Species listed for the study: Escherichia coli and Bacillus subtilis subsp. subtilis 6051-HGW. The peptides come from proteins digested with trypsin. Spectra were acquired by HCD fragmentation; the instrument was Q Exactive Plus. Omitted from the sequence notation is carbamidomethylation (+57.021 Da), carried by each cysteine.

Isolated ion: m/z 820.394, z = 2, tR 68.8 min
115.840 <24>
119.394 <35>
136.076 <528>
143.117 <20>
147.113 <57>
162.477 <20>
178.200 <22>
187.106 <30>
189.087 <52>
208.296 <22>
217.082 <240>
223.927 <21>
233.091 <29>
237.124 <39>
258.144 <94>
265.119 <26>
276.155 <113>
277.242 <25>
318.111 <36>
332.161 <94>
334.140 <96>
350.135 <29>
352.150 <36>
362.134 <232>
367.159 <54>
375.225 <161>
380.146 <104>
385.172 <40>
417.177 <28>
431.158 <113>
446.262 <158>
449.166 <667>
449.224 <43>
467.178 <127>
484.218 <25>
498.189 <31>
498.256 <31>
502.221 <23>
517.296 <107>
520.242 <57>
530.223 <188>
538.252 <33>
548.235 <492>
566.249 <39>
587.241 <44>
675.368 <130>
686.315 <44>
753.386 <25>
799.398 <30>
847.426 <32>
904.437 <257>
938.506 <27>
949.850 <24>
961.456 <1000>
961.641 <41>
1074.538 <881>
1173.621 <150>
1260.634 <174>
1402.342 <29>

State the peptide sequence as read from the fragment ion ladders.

The neutral mass calculated from the precursor m/z 820.394 and charge 2+ is 1638.773 Da.

y ladder as read from the C-terminus, with water plus a proton (19.018) as the base:
y1 147.113: +128.095 = K
y2 276.155: +129.042 = E
y3 375.225: +99.070 = V
y4 446.262: +71.037 = A
y5 517.296: +71.034 = A
y7 675.368: +158.072 = possibly A + S, or G + T
y9 847.426: +172.058 = possibly D + G
y10 904.437: +57.011 = G
y11 961.456: +57.019 = G
y12 1074.538: +113.082 = L/I
y13 1173.621: +99.083 = V
y14 1260.634: +87.013 = S
MH+ exceeds the last y ion by 379.15, corresponding to unidentified residues

The b series goes from the N-terminus, and its starting value is a proton (1.007):
b2 217.082: +216.075 = possibly D + T, or E + S
b3 380.146: +163.064 = Y
b4 467.178: +87.032 = S
b5 566.249: +99.071 = V

Together the steps give <216.075>YSVLGG<172.058><158.072>AAVEK, with each open stretch written as its mass. Leu and Ile weigh the same, so both are written L.

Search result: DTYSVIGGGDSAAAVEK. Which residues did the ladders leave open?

DT weighs 216.075, for the gap of 216.075.
GD weighs 172.048, for the gap of 172.058.
SA weighs 158.069, for the gap of 158.072.
The whole peptide comes to 1638.774 Da, against 1638.773 measured.

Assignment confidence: firm
Ion assignments: 136.076 immonium Y, 147.113 y1, 187.106 internal-SV, 189.087 a2, 217.082 b2, 237.124 internal-TY-28, 258.144 y2-18, 265.119 internal-TY, 276.155 y2, 352.150 a3, 362.134 b3-18, 375.225 y3, 380.146 b3, 446.262 y4, 449.166 b4-18, 467.178 b4, 517.296 y5, 538.252 a5, 548.235 b5-18, 566.249 b5, 675.368 y7, 847.426 y9, 904.437 y10, 961.456 y11, 1074.538 y12, 1173.621 y13, 1260.634 y14